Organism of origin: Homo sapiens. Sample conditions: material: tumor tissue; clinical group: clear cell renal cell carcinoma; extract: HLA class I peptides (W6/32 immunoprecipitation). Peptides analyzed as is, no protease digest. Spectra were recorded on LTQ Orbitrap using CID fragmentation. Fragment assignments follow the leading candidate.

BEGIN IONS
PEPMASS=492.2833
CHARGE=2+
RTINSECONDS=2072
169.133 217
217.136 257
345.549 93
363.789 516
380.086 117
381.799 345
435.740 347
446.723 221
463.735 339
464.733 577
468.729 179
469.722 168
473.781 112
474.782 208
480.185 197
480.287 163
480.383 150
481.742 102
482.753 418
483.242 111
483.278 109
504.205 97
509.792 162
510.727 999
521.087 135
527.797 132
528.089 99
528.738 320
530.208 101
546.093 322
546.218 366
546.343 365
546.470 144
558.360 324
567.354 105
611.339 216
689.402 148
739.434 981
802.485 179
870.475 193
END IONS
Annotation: 483.242: y4 | 611.339: y5 +K | 739.434: y6 +K | 870.475: y7 +M | 435.740: y7++ | 689.402: b6 | 802.485: b7 +L | 217.136: a2 | 483.278: p-H2O++
Candidate: IMKKTSLY
Estimated confidence: tentative
Runners-up: IMKKTSIY, tentative
Neutral mass: 982.552 Da